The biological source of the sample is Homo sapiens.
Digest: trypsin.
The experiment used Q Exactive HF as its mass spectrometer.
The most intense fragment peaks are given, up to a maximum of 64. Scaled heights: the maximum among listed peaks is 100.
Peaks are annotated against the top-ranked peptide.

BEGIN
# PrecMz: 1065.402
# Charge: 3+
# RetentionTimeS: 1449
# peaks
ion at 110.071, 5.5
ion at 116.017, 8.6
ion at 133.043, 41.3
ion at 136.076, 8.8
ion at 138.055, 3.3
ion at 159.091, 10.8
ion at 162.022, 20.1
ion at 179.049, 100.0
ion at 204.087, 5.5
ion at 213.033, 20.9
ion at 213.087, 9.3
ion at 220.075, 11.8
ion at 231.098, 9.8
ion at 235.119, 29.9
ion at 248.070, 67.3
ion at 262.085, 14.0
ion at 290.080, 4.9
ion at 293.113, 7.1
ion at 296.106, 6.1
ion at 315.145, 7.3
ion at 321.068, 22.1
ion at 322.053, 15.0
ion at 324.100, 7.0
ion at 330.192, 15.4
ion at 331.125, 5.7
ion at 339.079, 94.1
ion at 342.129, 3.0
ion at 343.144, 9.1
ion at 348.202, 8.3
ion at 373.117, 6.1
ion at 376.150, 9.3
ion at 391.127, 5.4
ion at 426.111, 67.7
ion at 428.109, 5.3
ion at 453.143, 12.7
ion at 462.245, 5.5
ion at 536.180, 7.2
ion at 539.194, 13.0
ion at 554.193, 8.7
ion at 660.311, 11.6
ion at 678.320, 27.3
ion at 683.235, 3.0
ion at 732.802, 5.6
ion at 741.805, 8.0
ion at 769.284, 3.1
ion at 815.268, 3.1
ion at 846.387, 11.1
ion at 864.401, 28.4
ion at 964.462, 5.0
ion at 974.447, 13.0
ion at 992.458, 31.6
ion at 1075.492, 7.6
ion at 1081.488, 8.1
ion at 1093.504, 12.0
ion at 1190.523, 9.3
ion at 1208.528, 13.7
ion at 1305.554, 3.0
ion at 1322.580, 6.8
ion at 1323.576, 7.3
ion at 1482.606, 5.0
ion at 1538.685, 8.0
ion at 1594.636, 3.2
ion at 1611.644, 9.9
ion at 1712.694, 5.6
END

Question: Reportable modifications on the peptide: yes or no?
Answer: Yes, this peptide carries carbamidomethylation on C12, carbamidomethylation on C15, carbamidomethylation on C17, carbamidomethylation on C24 and carbamidomethylation on C25.

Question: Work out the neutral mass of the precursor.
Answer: M = (m/z − 1.00728) × 3 = 3193.184 Da.

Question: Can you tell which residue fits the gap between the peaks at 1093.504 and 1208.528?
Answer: Observed difference: 115.024. Matching residue: aspartate (D). Residue mass: 115.027.

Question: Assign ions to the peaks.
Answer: Imm-H at 110.071; Imm-C(cam) at 133.043; Imm-Y at 136.076; Imm-W at 159.091; y1 at 179.049; internal-ET-18 at 213.087; internal-SC[Carbamidomethyl]-28 at 220.075; internal-ET at 231.098; b2 at 235.119; internal-SC[Carbamidomethyl] at 248.070; internal-TC[Carbamidomethyl] at 262.085; internal-C[Carbamidomethyl]E at 290.080; internal-YE at 293.113; internal-C[Carbamidomethyl]Y-28 at 296.106; internal-WQ at 315.145; y2-18 at 321.068; internal-C[Carbamidomethyl]Y at 324.100; b3-18 at 330.192; internal-NSE at 331.125; y2 at 339.079; b3 at 348.202; internal-C[Carbamidomethyl]ET-18 at 373.117; internal-C[Carbamidomethyl]ET at 391.127; y3 at 426.111; internal-C[Carbamidomethyl]YE at 453.143; b4 at 462.245; y4 at 539.194; internal-TC[Carbamidomethyl]YE at 554.193; b6-18 at 660.311; b6 at 678.320; b12-18^2+ at 732.802; b12^2+ at 741.805; y6 at 769.284; b7-18 at 846.387; b7 at 864.401; a8 at 964.462; b8-18 at 974.447; b8 at 992.458; b9-18 at 1075.492; b9 at 1093.504; b10-18 at 1190.523; b10 at 1208.528; b11-17 at 1305.554; b11 at 1322.580; b11 13C at 1323.576; b12 at 1482.606; b13 at 1611.644; b14 at 1712.694

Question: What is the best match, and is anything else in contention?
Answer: HPINSEWQTDNC[Carbamidomethyl]ETC[Carbamidomethyl]TC[Carbamidomethyl]YETEISC[Carbamidomethyl]C[Carbamidomethyl]
Assignment confidence: high, 99%

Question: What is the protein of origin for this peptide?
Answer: Beta-microseminoprotein (MSMB, P08118), residues 46 to 70.

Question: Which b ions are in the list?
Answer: b2, b3, b4, b6, b7, b8, b9, b10, b11, b12, b13 and b14.